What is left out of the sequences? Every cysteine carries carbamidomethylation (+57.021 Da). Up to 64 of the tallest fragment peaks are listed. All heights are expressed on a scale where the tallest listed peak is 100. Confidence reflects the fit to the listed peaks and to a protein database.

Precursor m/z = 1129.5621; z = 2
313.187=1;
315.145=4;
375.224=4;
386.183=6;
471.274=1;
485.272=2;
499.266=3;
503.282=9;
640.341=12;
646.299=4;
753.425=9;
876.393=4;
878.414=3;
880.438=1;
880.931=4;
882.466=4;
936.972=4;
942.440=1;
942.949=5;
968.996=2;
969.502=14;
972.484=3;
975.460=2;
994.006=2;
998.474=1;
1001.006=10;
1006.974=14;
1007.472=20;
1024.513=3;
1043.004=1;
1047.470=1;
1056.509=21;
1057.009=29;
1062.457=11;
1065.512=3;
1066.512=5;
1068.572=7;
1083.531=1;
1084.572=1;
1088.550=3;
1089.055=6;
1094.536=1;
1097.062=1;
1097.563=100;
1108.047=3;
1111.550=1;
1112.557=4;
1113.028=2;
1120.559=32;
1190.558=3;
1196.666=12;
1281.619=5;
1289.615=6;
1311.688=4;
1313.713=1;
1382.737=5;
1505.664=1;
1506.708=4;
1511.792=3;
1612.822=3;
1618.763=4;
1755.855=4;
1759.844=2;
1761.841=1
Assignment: AWGAIM(+15.99)TEADKVSELHQEVK (99%)
PTMs: oxidation on M6; Elemental formula: C98H156N26O33S; Monoisotopic mass: 2257.1049 Da; Precursor error: +2.1 ppm; Species: Homo sapiens; Stretches of unproven order: A1-W2
Fragment assignments:
315.145 b3+
375.224 y3+
386.183 b4+
471.274 a5+
485.272 y4-H2O+
499.266 b5+
503.282 y4+
640.341 y5+
646.299 b6+
753.425 y6+
876.393 b8+
878.414 b16++
880.438 y15++
882.466 y7+
936.972 y16++
942.440 b17++
968.996 y18-CH4SO++
969.502 y8+
972.484 y17++
998.474 b18-NH3++
1001.006 y18++
1006.974 b18++
1007.472 b18++ iso1
1056.509 b19++
1057.009 b19++ iso1
1062.457 b10+
1068.572 y9+
1097.563 precursor-CH4SO++
1120.559 precursor-H2O++
1190.558 b11+
1196.666 y10+
1289.615 b12+
1311.688 y11+
1382.737 y12+
1511.792 y13+
1612.822 y14+
1618.763 b15+
1755.855 b16+
1759.844 y15+

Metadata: The sample material stems from Homo sapiens. enzyme=trypsin. The fragmentation method was HCD.